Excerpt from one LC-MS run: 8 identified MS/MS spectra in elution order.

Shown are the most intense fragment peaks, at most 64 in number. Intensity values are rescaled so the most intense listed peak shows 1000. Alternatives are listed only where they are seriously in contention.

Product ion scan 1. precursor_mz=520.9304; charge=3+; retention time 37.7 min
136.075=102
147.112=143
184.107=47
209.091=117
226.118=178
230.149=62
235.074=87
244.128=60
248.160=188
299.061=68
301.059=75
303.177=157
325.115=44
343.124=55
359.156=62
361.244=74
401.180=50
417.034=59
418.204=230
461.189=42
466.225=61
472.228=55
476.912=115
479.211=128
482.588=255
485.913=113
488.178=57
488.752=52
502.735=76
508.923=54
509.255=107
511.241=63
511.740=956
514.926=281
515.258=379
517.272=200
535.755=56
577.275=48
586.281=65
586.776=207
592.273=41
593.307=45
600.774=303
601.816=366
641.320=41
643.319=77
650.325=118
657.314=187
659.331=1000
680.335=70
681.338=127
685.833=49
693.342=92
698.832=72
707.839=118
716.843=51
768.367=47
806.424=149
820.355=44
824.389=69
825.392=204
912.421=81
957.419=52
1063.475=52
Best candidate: DKDGNRDVYHLTK
ID confidence: very strong
Error: +0.1 ppm | Bonds covered: 8 of 12 | Precursor neutral mass: 1559.769 Da | Order not fixed by the main ion series: G4-D7, V8-Y9
Marked peaks: 136.075 [imm(Y)], 147.112 [y1], 226.118 [b2-18], 230.149 [y2-18], 244.128 [b2], 248.160 [y2], 359.156 [b3], 361.244 [y3], 401.180 [b7^2], 482.588 [y12^3], 514.926 [prec-18^3], 515.258 [prec-17^3], 593.307 [y10-17^2], 600.774 [b10^2], 601.816 [y10^2], 650.325 [y11-18^2], 657.314 [b11^2], 659.331 [y11^2], 698.832 [b12-18^2], 707.839 [b12^2], 1063.475 [b9]
Further peaks fit a co-eluting peptide: QSGSYVDAGR/2 at m/z 520.24, with 303.177 [y3], 418.204 [y4], 517.272 [y5], 680.335 [y6], 824.389 [y8]

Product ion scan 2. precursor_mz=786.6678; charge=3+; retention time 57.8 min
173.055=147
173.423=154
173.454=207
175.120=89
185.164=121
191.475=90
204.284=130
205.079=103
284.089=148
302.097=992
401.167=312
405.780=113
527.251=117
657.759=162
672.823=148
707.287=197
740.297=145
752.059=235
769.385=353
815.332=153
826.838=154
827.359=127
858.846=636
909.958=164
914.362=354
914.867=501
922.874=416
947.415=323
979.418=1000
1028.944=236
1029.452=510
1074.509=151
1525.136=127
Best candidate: DGEVLQSSEVKDDSESDM[Oxidation]TDR
ID confidence: very strong
Error: +0.1 ppm | Bonds covered: 10 of 20 | Precursor neutral mass: 2356.982 Da | Order not fixed by the main ion series: D1-G2, S8-E9, K11-E15, S16-D20
Marked peaks: 173.055 [b2], 175.120 [y1], 284.089 [b3-18], 302.097 [b3], 401.167 [b4], 657.759 [y11^2], 707.287 [y12^2], 740.297 [y6], 815.332 [y14^2], 858.846 [y15^2], 914.362 [y16-17^2], 914.867 [y16-17^2 isotope], 922.874 [y16^2], 947.415 [y17-64^2], 979.418 [y17^2], 1028.944 [y18^2], 1029.452 [y18^2 isotope]

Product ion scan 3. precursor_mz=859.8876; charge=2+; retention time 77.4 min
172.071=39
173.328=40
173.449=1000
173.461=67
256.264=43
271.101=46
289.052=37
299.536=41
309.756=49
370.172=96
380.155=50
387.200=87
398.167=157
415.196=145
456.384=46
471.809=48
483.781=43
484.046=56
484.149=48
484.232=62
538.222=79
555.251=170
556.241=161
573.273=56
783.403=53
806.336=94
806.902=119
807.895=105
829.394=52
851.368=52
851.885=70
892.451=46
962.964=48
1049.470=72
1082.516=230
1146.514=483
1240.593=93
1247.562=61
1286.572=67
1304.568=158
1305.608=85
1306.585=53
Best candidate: GSGNVGTPGSVSYM[Oxidation]FDK
ID confidence: strong
Error: -0.6 ppm | Bonds covered: 6 of 16 | Precursor neutral mass: 1717.761 Da | Order not fixed by the main ion series: G1-V5, G9-V11, S12-Y13, M14-K17
Marked peaks: 387.200 [a5], 398.167 [b5-17], 415.196 [b5], 555.251 [b7-18], 556.241 [y4], 573.273 [b7], 806.336 [y6], 851.368 [prec-17^2], 1049.470 [y9], 1082.516 [y10-64], 1146.514 [y10], 1240.593 [y12-64], 1247.562 [y11], 1286.572 [y12-18], 1304.568 [y12]

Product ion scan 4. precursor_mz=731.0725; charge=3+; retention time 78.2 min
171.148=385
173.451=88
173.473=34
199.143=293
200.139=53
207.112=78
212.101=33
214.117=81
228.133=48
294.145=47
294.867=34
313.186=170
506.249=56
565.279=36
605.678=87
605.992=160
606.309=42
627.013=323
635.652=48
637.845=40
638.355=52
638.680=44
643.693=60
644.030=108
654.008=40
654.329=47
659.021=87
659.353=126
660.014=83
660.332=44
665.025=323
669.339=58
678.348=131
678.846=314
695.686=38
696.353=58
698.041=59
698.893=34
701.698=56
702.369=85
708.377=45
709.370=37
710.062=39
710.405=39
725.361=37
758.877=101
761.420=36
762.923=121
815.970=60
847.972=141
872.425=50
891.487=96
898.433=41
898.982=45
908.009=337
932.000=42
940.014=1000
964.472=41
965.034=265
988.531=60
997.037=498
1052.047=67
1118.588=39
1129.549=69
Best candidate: VVNPSGLHLRPAGVLSQTAM[Oxidation]K
ID confidence: strong
Error: +0.6 ppm | Bonds covered: 8 of 20 | Precursor neutral mass: 2190.196 Da | Order not fixed by the main ion series: G6-L7, H8-L9, P11-A19, M20-K21
Marked peaks: 171.148 [a2], 199.143 [b2], 228.133 [int AGV], 294.145 [y2], 313.186 [b3], 627.013 [y18^3], 637.845 [y12^2], 665.025 [y19^3], 762.923 [y14^2], 815.970 [y16-64^2], 847.972 [y16^2], 891.487 [y17^2], 908.009 [y18-64^2], 940.014 [y18^2], 965.034 [y19-64^2], 988.531 [y19-17^2], 997.037 [y19^2], 1118.588 [y11]

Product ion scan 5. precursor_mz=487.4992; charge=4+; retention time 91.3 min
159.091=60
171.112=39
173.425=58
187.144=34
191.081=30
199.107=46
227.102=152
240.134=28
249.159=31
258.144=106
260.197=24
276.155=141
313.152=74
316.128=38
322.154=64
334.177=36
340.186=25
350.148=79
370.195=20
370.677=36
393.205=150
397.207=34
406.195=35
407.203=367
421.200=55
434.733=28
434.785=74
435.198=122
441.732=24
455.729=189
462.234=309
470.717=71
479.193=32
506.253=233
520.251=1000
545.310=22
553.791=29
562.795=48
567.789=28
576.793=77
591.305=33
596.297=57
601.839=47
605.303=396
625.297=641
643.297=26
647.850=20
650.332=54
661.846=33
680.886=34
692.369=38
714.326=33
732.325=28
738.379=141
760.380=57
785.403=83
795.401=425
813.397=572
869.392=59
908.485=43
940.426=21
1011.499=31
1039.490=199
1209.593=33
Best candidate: VAHREGYPEIGLYWEK
ID confidence: very strong
Error: -0.5 ppm | Bonds covered: 10 of 15 | Precursor neutral mass: 1945.968 Da | Order not fixed by the main ion series: V1-A2, H3-G6, E15-K16
Marked peaks: 159.091 [imm(W)], 171.112 [b2], 199.107 [int PE-28], 227.102 [int PE], 258.144 [y2-18], 276.155 [y2], 313.152 [y4^2], 316.128 [int WE], 322.154 [int YW-28], 334.177 [int GLY], 340.186 [int PEI], 350.148 [int YW], 397.207 [int PEIG], 407.203 [b7^2], 455.729 [b8^2], 462.234 [y3], 479.193 [int YWE], 520.251 [b9^2], 567.789 [y9^2], 576.793 [b10^2], 596.297 [b11-18^2], 605.303 [b11^2], 625.297 [y4], 650.332 [b6], 661.846 [b12^2], 738.379 [y5], 785.403 [a7], 795.401 [y6], 813.397 [b7], 908.485 [y7], 1011.499 [a9], 1039.490 [b9], 1209.593 [b11]

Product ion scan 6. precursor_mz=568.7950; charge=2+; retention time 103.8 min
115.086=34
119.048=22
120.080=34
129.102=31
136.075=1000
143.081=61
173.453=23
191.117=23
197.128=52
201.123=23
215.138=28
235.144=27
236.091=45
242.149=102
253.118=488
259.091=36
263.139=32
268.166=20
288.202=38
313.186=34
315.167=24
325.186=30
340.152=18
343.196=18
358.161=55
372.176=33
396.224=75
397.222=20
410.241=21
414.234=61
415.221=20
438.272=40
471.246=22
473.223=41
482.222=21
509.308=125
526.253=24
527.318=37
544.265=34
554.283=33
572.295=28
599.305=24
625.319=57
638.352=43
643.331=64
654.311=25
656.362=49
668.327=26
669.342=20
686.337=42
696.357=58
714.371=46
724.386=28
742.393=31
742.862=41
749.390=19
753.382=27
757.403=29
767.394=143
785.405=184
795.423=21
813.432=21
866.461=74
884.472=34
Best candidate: AAVATIEEVYA
ID confidence: very strong
Error: -0.6 ppm | Bonds covered: 8 of 10 | Precursor neutral mass: 1135.575 Da | Order not fixed by the main ion series: Y10-A11
Marked peaks: 115.086 [a2], 136.075 [imm(Y)], 143.081 [b2], 197.128 [int TI-18], 215.138 [int TI], 235.144 [int VY-28], 242.149 [b3], 253.118 [y2], 259.091 [int EE], 263.139 [int VY], 313.186 [b4], 340.152 [int EEV-18], 343.196 [int AVAT], 358.161 [int EEV], 372.176 [int IEE], 396.224 [b5-18], 414.234 [b5], 415.221 [int ATIE], 471.246 [int IEEV], 473.223 [int TIEE], 509.308 [b6-18], 527.318 [b6], 638.352 [b7-18], 656.362 [b7], 757.403 [a8], 767.394 [b8-18], 785.405 [b8], 866.461 [b9-18], 884.472 [b9]

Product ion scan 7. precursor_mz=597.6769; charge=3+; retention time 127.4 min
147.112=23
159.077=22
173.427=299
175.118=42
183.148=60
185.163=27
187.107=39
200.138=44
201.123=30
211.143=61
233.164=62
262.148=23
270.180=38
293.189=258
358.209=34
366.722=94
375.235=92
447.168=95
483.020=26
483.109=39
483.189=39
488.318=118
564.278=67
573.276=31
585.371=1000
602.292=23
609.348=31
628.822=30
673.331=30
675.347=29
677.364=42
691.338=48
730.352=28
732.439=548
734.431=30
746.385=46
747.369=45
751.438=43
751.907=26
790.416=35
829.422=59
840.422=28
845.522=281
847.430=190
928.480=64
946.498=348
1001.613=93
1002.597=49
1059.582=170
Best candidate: AKFGDATVGVIFPILSR
ID confidence: very strong
Error: -0.1 ppm | Bonds covered: 11 of 16 | Precursor neutral mass: 1790.009 Da | Order not fixed by the main ion series: A1-K2, F3-T7
Marked peaks: 175.118 [y1], 183.148 [int PI-28], 200.138 [b2], 201.123 [int TV], 211.143 [int PI], 262.148 [y2], 270.180 [int GVI], 293.189 [y5^2], 358.209 [y3-17], 366.722 [y6^2], 375.235 [y3], 488.318 [y4], 585.371 [y5], 673.331 [b7-18], 691.338 [b7], 732.439 [y6], 829.422 [b9-18], 845.522 [y7], 847.430 [b9], 928.480 [b10-18], 946.498 [b10], 1001.613 [y9], 1059.582 [b11]

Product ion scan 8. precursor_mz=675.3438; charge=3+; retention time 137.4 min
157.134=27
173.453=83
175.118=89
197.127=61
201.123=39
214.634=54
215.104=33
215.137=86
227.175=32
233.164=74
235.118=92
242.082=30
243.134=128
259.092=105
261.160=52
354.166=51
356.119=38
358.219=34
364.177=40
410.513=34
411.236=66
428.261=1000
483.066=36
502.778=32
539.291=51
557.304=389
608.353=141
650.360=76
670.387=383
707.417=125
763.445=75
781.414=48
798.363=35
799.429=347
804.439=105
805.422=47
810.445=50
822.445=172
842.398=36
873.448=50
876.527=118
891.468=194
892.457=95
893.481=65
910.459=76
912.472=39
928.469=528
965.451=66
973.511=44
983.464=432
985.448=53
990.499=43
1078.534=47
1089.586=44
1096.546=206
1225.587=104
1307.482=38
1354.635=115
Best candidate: HPFLLVDC[+58.0055]IEELEPGVR
ID confidence: strong
Precursor neutral mass: 2023.010 Da
Marked peaks: 175.118 [y1], 214.634 [y4^2], 215.137 [int IE-28], 227.175 [int LL], 233.164 [int FL-28], 235.118 [b2], 243.134 [int IE], 259.092 [int EE], 261.160 [int FL], 364.177 [b3-18], 411.236 [y4-17], 428.261 [y4], 539.291 [y5-18], 557.304 [y5], 608.353 [b5], 670.387 [y6], 707.417 [b6], 781.414 [y7-18], 799.429 [y7], 804.439 [b7-18], 822.445 [b7], 910.459 [y8-18], 928.469 [y8], 965.451 [b8-18], 983.464 [b8], 1078.534 [b9-18], 1096.546 [b9], 1225.587 [b10], 1354.635 [b11]

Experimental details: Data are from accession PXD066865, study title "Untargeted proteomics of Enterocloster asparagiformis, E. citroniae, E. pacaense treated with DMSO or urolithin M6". Anaerobic cultures treated 4 h with 50 µM urolithin M6 or DMSO; cells pelleted, PBS-washed, sonicated in Tris/NaCl lysis buffer with protease inhibitors; soluble proteins analysed by untargeted LC-MS/MS on an Orbitrap Fusion. The sample: material: cell lysate; treatment: vehicle (DMSO); time: 4 h. Peptides were produced with trypsin as the protease. Tandem mass spectra were obtained on Orbitrap Fusion.